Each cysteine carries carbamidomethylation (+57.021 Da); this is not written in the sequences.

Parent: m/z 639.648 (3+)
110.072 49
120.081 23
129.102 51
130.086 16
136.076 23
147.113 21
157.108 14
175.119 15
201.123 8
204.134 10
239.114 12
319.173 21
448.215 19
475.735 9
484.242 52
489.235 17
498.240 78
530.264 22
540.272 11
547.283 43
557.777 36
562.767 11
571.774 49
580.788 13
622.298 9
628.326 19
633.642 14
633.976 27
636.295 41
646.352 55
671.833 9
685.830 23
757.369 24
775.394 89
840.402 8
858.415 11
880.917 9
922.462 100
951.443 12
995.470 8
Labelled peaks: 175.119 y1 +R, 319.173 y3 +SG, 448.215 y4 +E, 547.283 y5 +V, 646.352 y6 +V, 775.394 y7 +E, 922.462 y8 +F, 530.264 y9^2+ +H, 580.788 y10^2+ +T, 880.917 y15^2+, 628.326 b5, 757.369 b6 +E, 858.415 b7 +T, 995.470 b8 +H, 498.240 b8^2+, 571.774 b9^2+ +F, 636.295 b10^2+ +E, 685.830 b11^2+ +V, 157.108 y1-H2O, 840.402 b7-H2O, 489.235 b8-H2O^2+, 562.767 b9-H2O^2+, 633.642 p-H2O^3+, 633.976 p-NH3^3+, 239.114 internal-TH, 110.072 immonium H, 120.081 immonium F
Peptide matches: {"RPMKDETHFEVVESGR": "confident, 99%"}
Mods: none; Formula: C81H129N25O27S; Bond coverage: 11 of 15; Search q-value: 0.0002; Neutral mass: 1915.922 Da

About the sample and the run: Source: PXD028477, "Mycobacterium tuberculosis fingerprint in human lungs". The study's record names Homo sapiens and Mycobacterium tuberculosis H37Rv. For digestion, trypsin was used. Run on Q Exactive HF-X.